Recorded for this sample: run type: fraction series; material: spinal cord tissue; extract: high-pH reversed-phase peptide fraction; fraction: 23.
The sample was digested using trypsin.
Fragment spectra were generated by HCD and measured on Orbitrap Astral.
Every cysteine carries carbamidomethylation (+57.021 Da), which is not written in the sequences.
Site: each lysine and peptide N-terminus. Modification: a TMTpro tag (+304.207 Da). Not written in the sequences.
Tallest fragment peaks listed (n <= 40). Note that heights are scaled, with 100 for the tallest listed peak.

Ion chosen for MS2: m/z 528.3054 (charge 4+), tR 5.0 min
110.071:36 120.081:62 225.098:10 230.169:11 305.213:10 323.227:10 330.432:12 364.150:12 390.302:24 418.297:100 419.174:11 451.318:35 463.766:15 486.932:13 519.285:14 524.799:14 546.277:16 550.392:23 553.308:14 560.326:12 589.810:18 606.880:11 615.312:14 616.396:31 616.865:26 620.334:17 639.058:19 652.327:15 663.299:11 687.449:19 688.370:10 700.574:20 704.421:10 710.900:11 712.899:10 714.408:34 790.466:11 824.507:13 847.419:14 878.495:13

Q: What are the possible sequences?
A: LPTFDLASHHHVK
Chance of being right: 0.99
Next best: none

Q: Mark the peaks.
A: 110.07 (immonium H); 120.08 (immonium F); 225.10 (int(SH)); 305.21 (tag ion); 364.15 (int(TFD)); 390.30 (a1); 418.30 (b1); 451.32 (y1); 524.80 (y6(2+)); 550.39 (y2); 560.33 (y7(2+)); 616.40 (b3); 616.87 (y8(2+)); 687.45 (y3); 824.51 (y4); 878.50 (b5)

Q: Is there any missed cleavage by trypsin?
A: It has none.